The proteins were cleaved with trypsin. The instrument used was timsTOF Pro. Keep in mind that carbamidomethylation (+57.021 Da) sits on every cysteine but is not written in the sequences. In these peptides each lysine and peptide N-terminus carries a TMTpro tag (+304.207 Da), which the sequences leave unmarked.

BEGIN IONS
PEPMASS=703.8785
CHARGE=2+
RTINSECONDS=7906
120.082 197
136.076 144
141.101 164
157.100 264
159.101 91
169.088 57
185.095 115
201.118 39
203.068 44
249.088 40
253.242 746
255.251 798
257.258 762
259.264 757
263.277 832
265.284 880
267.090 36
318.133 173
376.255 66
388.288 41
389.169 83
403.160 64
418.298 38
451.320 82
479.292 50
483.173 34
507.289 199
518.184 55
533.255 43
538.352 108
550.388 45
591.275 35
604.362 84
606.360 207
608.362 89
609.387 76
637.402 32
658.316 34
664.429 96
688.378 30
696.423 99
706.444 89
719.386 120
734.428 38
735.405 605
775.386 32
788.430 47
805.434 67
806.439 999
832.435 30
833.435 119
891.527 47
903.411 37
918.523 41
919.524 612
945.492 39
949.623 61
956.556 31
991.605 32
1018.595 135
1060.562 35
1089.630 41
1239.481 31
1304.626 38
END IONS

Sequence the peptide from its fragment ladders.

The 2+ precursor ion, m/z 703.8785, has neutral mass 1405.742 Da.

b ions, from the N-terminus, starting at a proton (1.007):
b1 376.255: +375.248 = A with the terminal +304.21
b2 507.289: +131.034 = M
b3 606.360: +99.071 = V
b4 735.405: +129.045 = E
b5 806.439: +71.034 = A
b6 919.524: +113.085 = L/I
b7 1018.595: +99.071 = V
b8 1089.630: +71.035 = A
Last b -> MH+ - H2O (whole peptide): 299.11 = a gap that this step does not resolve

So far the sequence reads AMVEALVA<299.11>, with masses in place of the unread parts. Leu and Ile weigh the same, so both are written L.

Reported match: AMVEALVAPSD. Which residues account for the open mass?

PSD weighs 299.112, for the gap of 299.11.
Whole peptide: calculated 1405.745 Da, measured 1405.742.

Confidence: 99%
Annotation:
806.439,b5
919.524,b6
735.405,b4
606.360,b3
507.289,b2
318.133,y3
1018.595,b7
389.169,y4
376.255,b1
479.292,a2
891.527,a6
788.430,b5-H2O
203.068,y2-H2O
1089.630,b8